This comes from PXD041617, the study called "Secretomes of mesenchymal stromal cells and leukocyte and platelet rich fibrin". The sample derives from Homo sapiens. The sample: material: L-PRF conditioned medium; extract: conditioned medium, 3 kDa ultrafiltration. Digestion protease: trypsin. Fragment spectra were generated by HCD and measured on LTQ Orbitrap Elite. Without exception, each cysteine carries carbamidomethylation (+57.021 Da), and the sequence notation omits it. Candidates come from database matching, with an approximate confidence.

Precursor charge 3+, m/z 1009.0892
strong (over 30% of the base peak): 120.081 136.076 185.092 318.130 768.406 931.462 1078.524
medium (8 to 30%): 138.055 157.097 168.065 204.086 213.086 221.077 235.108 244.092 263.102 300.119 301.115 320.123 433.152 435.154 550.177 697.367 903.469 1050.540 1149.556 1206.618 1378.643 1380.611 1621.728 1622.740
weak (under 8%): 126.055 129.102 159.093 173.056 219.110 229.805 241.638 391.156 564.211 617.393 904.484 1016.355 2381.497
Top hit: YRLTYAYFAGGDAGDAFDGFDFGDDPSD
Probability: 90%
Close rivals: none close
PTMs: none; Molecular formula: C137H177N31O48; Calculated mass: 3024.2362 Da; Share of listed intensity explained: 77%; Protein match: Fibrinogen gamma chain (FGG, P02679); Position in protein: 300-327; Protein's organism: Homo sapiens; Peptide ends: one end was not made by the enzyme; Order not fixed by the main ion series: Y1-Y5, A9-D12, A13-D15, A16-D24, S27-D28
Ion assignments: {"318.13": "y3", "120.08": "immonium F", "931.46": "b7", "136.08": "immonium Y", "768.41": "b6", "185.09": "int. PS", "1078.52": "b8", "435.15": "int. DGFD", "300.12": "y3-H2O", "1622.74": "b15 M+1", "1050.54": "a8", "1378.64": "b12", "221.08": "y2", "157.10": "int. PS-CO", "235.11": "int. YA", "320.12": "int. FDG", "903.47": "a7", "263.10": "int. FD", "301.12": "int. AGGD", "1621.73": "b15", "433.15": "y4", "213.09": "int. DP", "697.37": "b5", "244.09": "int. GDA", "173.06": "int. GD"}